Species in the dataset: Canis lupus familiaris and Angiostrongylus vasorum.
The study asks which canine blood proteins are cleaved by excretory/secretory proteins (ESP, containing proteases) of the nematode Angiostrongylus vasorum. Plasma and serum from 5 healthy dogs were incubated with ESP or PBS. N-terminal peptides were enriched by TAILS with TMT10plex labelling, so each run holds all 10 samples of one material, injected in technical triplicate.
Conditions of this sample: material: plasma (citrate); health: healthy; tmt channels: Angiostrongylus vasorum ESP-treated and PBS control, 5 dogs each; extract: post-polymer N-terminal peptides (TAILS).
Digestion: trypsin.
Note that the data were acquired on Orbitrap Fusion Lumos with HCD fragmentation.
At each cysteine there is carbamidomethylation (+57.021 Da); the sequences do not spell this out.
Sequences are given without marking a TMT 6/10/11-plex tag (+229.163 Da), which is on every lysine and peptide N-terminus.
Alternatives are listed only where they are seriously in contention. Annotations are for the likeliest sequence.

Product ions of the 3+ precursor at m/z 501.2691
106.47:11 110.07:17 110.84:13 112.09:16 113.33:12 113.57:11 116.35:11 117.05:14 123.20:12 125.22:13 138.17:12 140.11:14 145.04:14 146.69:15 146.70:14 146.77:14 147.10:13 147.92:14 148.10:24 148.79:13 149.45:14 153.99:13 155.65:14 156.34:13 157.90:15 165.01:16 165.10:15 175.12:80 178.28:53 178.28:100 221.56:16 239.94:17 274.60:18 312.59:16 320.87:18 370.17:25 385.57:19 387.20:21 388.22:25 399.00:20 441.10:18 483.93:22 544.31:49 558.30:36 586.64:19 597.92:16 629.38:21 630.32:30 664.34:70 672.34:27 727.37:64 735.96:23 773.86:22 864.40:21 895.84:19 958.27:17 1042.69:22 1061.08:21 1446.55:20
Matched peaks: 175.12 = y(1)+, 387.20 = y(3)+, 630.32 = y(6)+, 727.37 = y(7)+, 388.22 = b(5)++, 558.30 = b(9)++, 664.34 = b(11)++, 370.17 = y(3)-NH3+, 112.09 = R-NH3 immonium
Matches:
- STNSRPSGVPDR 0.55
- other 0.45
Observed mass: 1500.785 Da